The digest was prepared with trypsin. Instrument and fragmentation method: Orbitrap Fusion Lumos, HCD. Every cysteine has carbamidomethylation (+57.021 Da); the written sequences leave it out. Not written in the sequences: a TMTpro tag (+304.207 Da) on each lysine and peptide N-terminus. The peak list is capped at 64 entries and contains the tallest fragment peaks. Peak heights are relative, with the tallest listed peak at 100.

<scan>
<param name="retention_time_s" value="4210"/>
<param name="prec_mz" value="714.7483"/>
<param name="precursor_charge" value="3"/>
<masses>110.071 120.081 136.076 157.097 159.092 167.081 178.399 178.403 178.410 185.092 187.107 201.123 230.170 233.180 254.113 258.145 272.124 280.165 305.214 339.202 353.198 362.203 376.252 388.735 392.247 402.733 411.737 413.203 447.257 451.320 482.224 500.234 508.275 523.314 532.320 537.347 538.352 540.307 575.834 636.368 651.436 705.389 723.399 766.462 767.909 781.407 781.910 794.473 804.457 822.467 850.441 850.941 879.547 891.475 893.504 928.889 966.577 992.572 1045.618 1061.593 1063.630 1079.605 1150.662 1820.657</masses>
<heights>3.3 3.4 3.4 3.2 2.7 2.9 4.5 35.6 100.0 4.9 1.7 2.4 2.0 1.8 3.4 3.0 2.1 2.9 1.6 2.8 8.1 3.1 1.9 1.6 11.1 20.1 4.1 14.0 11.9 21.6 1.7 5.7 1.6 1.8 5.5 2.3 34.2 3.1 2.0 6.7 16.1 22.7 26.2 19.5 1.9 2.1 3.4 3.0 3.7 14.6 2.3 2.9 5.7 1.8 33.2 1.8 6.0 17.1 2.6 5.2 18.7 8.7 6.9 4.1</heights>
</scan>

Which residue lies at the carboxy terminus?
The residue is lysine (K).

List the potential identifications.
SPFSVAVSPSLDLSK
Probability: 99%

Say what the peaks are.
imm. F	120.081
SP-CO internal	157.097
SP-H2O internal	167.081
SP internal	185.092
SV internal	187.107
SL internal	201.123
SPS-H2O internal	254.113
SVA internal	258.145
SPS internal	272.124
intact tag	305.214
b(1)	392.247
PSLD internal	413.203
y(1)	451.320
y(7)-H2O++	523.314
y(7)++	532.320
y(2)	538.352
y(8)++	575.834
b(3)	636.368
y(3)	651.436
b(4)-H2O	705.389
b(4)	723.399
y(4)	766.462
a(5)	794.473
b(5)-H2O	804.457
b(5)	822.467
y(5)	879.547
b(6)	893.504
y(6)	966.577
b(7)	992.572
y(7)-H2O	1045.618
b(8)-H2O	1061.593
y(7)	1063.630
b(8)	1079.605
y(8)	1150.662